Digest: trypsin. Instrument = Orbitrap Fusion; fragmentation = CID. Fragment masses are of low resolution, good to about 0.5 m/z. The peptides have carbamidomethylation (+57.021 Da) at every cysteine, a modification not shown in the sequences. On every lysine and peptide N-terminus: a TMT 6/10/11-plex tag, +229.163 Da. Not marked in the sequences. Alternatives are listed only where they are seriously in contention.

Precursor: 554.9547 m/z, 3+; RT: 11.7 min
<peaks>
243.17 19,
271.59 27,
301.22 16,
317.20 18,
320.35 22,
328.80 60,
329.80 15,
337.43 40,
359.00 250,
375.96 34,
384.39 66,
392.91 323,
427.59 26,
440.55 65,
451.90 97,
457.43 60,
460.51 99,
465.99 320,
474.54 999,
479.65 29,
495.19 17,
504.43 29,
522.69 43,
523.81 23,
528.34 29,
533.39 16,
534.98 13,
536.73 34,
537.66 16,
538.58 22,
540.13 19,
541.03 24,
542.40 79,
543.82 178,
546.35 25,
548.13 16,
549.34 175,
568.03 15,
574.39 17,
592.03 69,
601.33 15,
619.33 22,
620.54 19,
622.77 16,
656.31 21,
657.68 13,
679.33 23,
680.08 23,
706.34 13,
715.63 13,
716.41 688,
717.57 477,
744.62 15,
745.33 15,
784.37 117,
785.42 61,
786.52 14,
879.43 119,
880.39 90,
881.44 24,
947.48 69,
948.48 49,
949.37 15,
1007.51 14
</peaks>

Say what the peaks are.
474.54  b(6)++
716.41  y(6)
392.91  b(5)++
359.00  y(6)++
879.43  y(7)
784.37  b(5)
542.40  b(3)
947.48  b(6)
785.42  b(5) M+1
948.48  b(6) M+1
522.69  b(7)++
504.43  y(8)++
679.33  b(10)++
619.33  y(5)
656.31  b(4)
1007.51  y(8)

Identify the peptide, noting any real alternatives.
{"SPQNQYPAELMR": "99%"}

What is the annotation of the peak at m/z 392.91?
The ion b(5)++ accounts for m/z 392.91: the first 5 residues (SPQNQ), charge 2+.

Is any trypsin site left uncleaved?
None were missed.

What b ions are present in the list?
b3, b4, b5, b6, b7 and b10.